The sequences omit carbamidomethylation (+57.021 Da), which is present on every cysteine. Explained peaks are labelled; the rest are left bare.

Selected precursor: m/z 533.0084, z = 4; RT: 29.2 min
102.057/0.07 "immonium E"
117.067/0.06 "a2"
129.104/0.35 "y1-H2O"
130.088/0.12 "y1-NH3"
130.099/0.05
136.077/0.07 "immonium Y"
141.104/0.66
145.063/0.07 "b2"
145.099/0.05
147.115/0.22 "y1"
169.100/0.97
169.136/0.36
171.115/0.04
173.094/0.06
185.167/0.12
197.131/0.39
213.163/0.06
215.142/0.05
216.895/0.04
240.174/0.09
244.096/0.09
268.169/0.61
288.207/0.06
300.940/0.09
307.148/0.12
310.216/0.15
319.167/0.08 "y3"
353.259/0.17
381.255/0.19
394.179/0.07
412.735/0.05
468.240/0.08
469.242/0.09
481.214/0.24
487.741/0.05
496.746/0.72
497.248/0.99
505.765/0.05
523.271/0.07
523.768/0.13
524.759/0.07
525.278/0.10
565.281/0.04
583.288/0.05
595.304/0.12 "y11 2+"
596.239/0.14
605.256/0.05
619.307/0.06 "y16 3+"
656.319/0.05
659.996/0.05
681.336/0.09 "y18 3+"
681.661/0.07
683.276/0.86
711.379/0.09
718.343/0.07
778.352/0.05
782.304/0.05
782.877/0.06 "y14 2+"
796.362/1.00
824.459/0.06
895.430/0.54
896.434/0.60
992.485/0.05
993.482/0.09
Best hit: SGEYKDIM(ox)SQSRPVTDGDK (probable, 90%)
Mods: oxidation on M8 | Chemical formula: C87H141N25O35S | Precursor mass error: +14.2 ppm | Cleavages seen: 7 of 18 | Residues the ladder does not order: Y4-K5, D6-M8, S9-D16, G17-D18

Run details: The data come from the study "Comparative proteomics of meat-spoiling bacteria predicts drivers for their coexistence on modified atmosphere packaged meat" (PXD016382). Experimental condition: material: bacterial cells; medium: meat simulation medium; time: exponential growth phase. The sample was digested using trypsin. Instrument: Q Exactive HF-X (fragmentation by HCD).